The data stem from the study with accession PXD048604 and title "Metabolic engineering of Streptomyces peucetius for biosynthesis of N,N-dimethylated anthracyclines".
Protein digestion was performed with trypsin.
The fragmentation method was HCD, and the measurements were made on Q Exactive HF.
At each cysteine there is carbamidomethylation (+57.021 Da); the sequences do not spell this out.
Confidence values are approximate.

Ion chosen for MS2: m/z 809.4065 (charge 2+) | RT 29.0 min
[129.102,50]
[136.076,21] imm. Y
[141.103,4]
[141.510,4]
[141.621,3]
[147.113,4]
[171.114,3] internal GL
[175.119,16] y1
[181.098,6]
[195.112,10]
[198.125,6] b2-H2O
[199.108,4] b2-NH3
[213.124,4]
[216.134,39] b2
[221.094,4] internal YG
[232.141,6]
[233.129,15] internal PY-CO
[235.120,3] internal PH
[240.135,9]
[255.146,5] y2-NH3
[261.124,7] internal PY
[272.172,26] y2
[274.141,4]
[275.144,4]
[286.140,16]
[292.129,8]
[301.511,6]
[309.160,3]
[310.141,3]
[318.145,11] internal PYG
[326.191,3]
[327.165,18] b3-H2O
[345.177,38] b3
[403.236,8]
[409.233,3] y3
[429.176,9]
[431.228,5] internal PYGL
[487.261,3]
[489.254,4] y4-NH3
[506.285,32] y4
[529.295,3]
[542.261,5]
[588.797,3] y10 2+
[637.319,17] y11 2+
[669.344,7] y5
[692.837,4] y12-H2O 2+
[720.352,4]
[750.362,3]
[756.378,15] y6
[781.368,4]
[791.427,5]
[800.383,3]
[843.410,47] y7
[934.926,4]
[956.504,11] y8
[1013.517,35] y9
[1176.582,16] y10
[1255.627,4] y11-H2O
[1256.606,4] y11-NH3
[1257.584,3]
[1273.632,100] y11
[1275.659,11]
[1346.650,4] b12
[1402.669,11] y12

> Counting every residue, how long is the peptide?
Residues: 14.

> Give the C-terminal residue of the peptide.
Arginine (R)

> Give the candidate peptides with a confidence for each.
SKEPYGLSSYPHPR
Conf.: very high, 99%
Other possibilities: none found

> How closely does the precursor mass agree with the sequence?
Expected m/z 809.4046; deviation +2.3 ppm.